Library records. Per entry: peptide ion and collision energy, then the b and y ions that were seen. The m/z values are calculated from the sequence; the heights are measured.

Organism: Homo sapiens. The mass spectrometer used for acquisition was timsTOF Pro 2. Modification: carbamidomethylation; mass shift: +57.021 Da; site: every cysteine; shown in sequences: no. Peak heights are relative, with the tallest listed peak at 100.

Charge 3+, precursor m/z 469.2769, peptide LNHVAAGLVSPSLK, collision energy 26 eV
222.644 23 <y4^2> / 260.197 9 <y2> /
347.229 50 <y3> / 365.193 28 <b3> /
436.266 24 <y9^2> / 444.282 100 <y4> /
464.262 97 <b4> / 521.319 50 <y11^2> /
531.314 81 <y5> / 535.299 47 <b5> /
606.336 19 <b6> / 630.382 35 <y6> /
663.357 88 <b7> / 776.441 65 <b8> /
800.488 33 <y8>

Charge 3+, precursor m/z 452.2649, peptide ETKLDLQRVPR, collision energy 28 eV
272.172 35 <y2> / 328.204 13 <y5^2> /
371.240 19 <y3> / 384.746 43 <y6^2> /
442.259 65 <y7^2> / 498.801 100 <y8^2> /
562.849 48 <y9^2> / 613.372 29 <y10^2> /
655.400 10 <y5> / 883.511 5 <y7> /
996.595 18 <y8>

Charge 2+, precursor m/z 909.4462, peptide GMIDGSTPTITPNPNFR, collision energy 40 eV
417.180 80 <b4> / 474.202 84 <b5> /
533.283 100 <y4> / 561.234 49 <b6> /
662.281 41 <b7> / 744.379 61 <y6> /
759.334 16 <b8> / 845.426 85 <y7> /
860.382 71 <b9> / 958.510 16 <y8> /
973.466 38 <b10> / 1156.611 59 <y10> /
1257.659 16 <y11> / 1285.609 20 <b13> /
1344.691 16 <y12> / 1401.712 36 <y13> /
1516.739 16 <y14>

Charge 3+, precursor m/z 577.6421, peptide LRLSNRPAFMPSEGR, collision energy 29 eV
273.138 62 <y5^2> / 370.730 97 <b6^2> /
383.277 27 <b3> / 448.215 46 <y4> /
470.309 100 <b4> / 496.237 24 <y9^2> /
528.309 27 <b9^2> / 545.268 100 <y5> /
574.287 11 <y10^2> / 584.351 30 <b5> /
593.829 31 <b10^2> / 674.825 37 <y12^2> /
676.308 22 <y6> / 685.872 52 <b12^2> /
731.367 37 <y13^2> / 750.393 75 <b13^2> /
778.904 35 <b14^2> / 823.377 23 <y7> /
894.414 22 <y8> / 991.467 12 <y9>

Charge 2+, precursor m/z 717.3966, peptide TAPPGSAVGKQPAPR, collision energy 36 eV
440.262 32 <y4> / 511.251 30 <b6> /
568.320 75 <y5> / 582.288 62 <b7> /
681.357 29 <b8> / 696.415 70 <y6> /
852.505 52 <y8> / 1010.574 38 <y10> /
1067.596 14 <y11> / 1164.648 68 <y12> /
1261.701 100 <y13>

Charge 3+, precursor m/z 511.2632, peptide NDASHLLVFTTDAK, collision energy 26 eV
301.114 10 <b3> / 319.648 26 <b6^2> /
333.177 10 <y3> / 341.674 52 <y6^2> /
434.225 21 <y4> / 499.259 45 <b9^2> /
535.272 100 <y5> / 572.822 52 <y10^2> /
638.289 31 <b6> / 651.856 36 <y12^2> /
682.341 10 <y6> / 693.338 10 <b13^2> /
709.370 43 <y13^2> / 751.373 35 <b7> /
781.409 52 <y7> / 850.442 23 <b8> /
894.493 47 <y8> / 1007.577 40 <y9>

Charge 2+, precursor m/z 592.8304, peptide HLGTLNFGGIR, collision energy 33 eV
251.150 51 <b2> / 402.246 23 <y4> /
522.303 12 <b5> / 549.314 38 <y5> /
663.357 90 <y6> / 776.441 31 <y7> /
877.489 10 <y8> / 897.458 11 <b9> /
934.510 100 <y9> / 1047.595 58 <y10>